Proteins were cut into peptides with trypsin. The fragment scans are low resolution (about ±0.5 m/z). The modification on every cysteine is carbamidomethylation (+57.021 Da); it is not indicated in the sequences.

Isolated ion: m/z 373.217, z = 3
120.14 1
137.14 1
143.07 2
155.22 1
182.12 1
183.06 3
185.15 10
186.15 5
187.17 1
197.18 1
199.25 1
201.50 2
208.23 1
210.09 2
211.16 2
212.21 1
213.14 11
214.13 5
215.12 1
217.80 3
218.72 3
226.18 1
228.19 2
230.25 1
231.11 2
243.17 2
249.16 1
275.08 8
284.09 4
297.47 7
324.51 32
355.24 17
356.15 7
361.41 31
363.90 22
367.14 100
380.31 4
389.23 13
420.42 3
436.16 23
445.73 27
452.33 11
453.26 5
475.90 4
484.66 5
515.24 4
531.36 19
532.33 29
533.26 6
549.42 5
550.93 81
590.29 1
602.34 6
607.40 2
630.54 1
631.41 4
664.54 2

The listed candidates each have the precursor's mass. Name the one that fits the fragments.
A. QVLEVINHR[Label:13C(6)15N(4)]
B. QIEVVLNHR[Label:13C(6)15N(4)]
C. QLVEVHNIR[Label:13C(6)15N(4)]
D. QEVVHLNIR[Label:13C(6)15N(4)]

The peptide is QVLEVINHR[Label:13C(6)15N(4)] (A). Matched fragment ions of the b and y series: 9 for A, 6 for B, 5 for C and 2 for D.

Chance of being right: 99%
Assignments: y1 (185.15), b2-NH3 (211.16), y3^2 (218.72), y4^2 (275.08), y5^2 (324.51), precursor-H2O^3 (367.14), y6^2 (389.23), y3 (436.16), y7^2 (445.73), b4-H2O (452.33), y4-NH3 (532.33), y4-NH3 iso1 (533.26), y4 (549.42)